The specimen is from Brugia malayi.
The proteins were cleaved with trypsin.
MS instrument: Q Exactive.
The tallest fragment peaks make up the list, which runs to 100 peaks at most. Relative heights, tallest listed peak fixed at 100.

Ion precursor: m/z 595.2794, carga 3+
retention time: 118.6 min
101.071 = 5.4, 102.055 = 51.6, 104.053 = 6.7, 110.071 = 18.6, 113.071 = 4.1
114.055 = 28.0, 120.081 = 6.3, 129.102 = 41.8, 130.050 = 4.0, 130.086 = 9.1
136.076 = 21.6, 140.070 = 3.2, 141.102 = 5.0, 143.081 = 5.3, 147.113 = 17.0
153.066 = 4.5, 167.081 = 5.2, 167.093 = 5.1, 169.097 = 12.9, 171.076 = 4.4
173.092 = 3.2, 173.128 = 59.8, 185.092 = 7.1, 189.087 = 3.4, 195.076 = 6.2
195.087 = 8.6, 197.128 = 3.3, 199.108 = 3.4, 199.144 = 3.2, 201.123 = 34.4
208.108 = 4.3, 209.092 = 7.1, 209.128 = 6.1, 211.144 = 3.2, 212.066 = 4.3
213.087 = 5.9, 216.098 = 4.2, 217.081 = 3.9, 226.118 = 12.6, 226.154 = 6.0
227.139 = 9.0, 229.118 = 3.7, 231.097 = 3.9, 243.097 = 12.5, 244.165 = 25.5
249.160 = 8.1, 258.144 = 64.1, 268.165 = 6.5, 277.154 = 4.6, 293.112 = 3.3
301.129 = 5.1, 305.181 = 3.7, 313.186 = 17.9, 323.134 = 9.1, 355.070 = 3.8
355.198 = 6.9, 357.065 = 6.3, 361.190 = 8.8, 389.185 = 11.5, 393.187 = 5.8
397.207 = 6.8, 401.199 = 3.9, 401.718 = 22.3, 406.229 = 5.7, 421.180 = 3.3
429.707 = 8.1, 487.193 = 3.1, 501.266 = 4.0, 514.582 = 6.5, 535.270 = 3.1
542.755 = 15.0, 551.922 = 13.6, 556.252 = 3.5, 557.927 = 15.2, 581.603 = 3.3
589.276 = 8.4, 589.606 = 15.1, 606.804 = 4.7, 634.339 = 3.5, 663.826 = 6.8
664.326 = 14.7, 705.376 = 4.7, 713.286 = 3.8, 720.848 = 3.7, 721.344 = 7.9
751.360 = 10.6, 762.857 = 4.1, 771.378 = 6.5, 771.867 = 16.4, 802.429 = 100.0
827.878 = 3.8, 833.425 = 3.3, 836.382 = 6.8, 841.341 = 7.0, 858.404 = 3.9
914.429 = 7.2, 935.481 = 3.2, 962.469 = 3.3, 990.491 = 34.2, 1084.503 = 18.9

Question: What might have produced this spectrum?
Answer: [+42.0106]-AETNNKPEGHYEQPK, probability 99%

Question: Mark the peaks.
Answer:
102.055  immonium E
129.102  y1-H2O
114.055  b1
244.165  y2
136.076  immonium Y
1084.503  y9
110.071  immonium H
147.113  y1
589.606  precursor-NH3+++
542.755  y9++
664.326  y5
243.097  b2
130.086  y1-NH3
227.139  y2-NH3
589.276  precursor-H2O+++
429.707  y7++
355.198  y3-NH3
663.826  y11++
514.582  y13+++
771.378  y13++
226.154  y2-H2O
101.071  immonium Q
606.804  y10++
762.857  y13-NH3++
501.266  y4
401.199  y6++
858.404  y7
713.286  int. PEGHYE
720.848  y12++
421.180  int. PEGH
487.193  int. EGHY